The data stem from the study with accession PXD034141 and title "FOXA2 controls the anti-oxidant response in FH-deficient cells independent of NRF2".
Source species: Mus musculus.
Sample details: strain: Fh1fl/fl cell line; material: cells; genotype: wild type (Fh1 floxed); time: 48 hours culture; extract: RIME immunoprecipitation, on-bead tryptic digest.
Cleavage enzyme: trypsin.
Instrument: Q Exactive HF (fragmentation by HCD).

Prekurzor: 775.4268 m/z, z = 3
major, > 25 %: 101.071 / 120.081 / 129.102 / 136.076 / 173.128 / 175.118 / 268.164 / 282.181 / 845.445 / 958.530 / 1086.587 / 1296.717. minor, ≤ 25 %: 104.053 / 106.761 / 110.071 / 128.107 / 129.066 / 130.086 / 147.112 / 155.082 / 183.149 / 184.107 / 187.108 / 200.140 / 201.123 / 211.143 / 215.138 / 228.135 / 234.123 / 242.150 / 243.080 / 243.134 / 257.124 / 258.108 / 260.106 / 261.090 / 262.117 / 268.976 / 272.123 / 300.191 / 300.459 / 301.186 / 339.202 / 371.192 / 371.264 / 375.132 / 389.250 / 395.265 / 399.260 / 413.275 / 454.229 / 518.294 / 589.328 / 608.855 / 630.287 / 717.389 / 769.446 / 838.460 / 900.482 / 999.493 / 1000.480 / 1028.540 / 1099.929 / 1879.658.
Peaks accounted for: y1 +R (175.118); y3 +LT (389.250); y4 +E (518.294); y5 +A (589.328); y6 +Q (717.389); y8 +AG (845.445); y9 +L (958.530); y11 +GA (1086.587); y13 +PL (1296.717); b2 +VS (187.108); b3 +L (300.191); b4 +V (399.260); b7 +LEQ (769.446); b8 +M (900.482); b9 +Q (1028.540); b3-H2O (282.181); a4 (371.264); int(LGA) (242.150); int(AGQ) (257.124); int(PLG) (268.164); int(QPL) (339.202); int(LEQ) (371.192); int(SLVL) (413.275); imm Q (101.071); imm M (104.053)
First choice: VSLVLEQMQPLGALAGQAELTR, 99%
PTMs: none
Elemental formula: C101H174N28O32S
Theoretical neutral mass: 2323.2570 Da
Mass error: +0.7 ppm
Explained intensity: 48%
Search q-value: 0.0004
Protein: Isoform 2 of Cingulin (Cgn, P59242-2)
Location: 325-346
Order not shown by the fragments: V1-S2, L5-Q7, P10-L11, G12-A13, A15-G16, L20-T21